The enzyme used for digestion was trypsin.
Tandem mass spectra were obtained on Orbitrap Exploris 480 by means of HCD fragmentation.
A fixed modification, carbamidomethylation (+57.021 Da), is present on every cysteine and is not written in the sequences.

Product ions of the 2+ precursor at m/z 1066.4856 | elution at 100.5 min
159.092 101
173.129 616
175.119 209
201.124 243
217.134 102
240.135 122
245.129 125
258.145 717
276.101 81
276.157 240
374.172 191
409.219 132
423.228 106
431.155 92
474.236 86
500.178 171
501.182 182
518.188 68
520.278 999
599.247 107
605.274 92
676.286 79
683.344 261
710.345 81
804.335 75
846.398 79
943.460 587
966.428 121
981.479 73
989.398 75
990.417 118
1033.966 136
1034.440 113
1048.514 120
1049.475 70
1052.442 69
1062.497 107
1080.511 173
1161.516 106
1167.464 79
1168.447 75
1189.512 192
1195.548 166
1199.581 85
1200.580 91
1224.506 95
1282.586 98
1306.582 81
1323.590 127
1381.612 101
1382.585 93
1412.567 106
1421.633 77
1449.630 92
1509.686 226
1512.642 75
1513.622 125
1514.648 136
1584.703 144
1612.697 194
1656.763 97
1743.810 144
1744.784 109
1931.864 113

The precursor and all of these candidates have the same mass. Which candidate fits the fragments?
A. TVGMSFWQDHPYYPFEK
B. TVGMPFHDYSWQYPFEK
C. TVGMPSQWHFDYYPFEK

Option A: TVGMSFWQDHPYYPFEK.

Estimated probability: 0.99
Assigned peaks:
  276.157 y2
  423.228 y3
  520.278 y4
  683.344 y5
  846.398 y6
  943.460 y7
  1080.511 y8
  1195.548 y9
  1323.590 y10
  1509.686 y11
  1656.763 y12
  1931.864 y15
  966.428 y15++
  201.124 b2
  258.145 b3
  1052.442 b9
  1189.512 b10
  1449.630 b12
  1612.697 b13
  1062.497 y8-H2O
  1306.582 y10-NH3
  240.135 b3-H2O
  605.274 b6-H2O
  1034.440 b9-H2O
  173.129 a2
  1161.516 a10
  1421.633 a12
  1584.703 a13
  217.134 internal PF-CO
  245.129 internal PF
  276.101 internal GMS
  374.172 internal PFE
  159.092 immonium W